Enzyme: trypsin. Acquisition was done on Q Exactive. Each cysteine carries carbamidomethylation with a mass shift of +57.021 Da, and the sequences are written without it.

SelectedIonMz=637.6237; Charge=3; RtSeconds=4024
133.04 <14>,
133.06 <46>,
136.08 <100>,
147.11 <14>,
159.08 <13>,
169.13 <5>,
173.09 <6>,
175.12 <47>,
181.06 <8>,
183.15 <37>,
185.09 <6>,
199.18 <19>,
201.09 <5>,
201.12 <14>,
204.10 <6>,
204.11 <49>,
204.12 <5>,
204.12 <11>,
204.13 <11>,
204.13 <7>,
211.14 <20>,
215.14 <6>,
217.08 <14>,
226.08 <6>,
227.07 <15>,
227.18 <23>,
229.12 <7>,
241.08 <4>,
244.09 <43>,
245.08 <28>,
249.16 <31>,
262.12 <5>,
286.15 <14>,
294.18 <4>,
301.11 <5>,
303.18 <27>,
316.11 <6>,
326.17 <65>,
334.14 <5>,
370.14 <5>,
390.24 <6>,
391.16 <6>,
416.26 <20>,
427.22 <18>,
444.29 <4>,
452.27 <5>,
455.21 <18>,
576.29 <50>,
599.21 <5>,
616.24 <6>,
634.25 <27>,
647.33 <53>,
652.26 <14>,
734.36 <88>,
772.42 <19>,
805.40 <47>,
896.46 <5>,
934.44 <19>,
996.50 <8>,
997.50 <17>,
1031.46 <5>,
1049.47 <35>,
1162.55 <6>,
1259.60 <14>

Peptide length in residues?
Length: 17 residues.

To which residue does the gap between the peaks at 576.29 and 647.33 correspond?
The gap comes to 71.04. The residue that fits is alanine (A), residue mass 71.04.

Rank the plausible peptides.
DQGSYTPLDEASACLQR
Conf.: very strong
Alternative assignments: none close

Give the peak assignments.
| m/z | ion |
|---|---|
| 133.04 | Imm-C(cam) |
| 136.08 | Imm-Y |
| 159.08 | int AS |
| 173.09 | int EA-28 |
| 175.12 | y1 |
| 183.15 | int PL-28 |
| 201.09 | int EA |
| 201.12 | int LD-28 |
| 211.14 | int PL |
| 217.08 | int DE-28 |
| 226.08 | b2-18 |
| 227.07 | b2-17 |
| 229.12 | int LD |
| 244.09 | b2 |
| 245.08 | int DE |
| 286.15 | y2-17 |
| 301.11 | b3 |
| 303.18 | y2 |
| 316.11 | int DEA |
| 326.17 | int PLD |
| 370.14 | b4-18 |
| 416.26 | y3 |
| 427.22 | int TPLD |
| 455.21 | int PLDE |
| 576.29 | y4 |
| 634.25 | b6-18 |
| 647.33 | y5 |
| 652.26 | b6 |
| 734.36 | y6 |
| 805.40 | y7 |
| 934.44 | y8 |
| 1031.46 | y9-18 |
| 1049.47 | y9 |
| 1162.55 | y10 |
| 1259.60 | y11 |

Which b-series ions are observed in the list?
b2, b3 and b6.

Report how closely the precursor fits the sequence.
With a calculated m/z of 637.6231, the error comes to +0.9 ppm.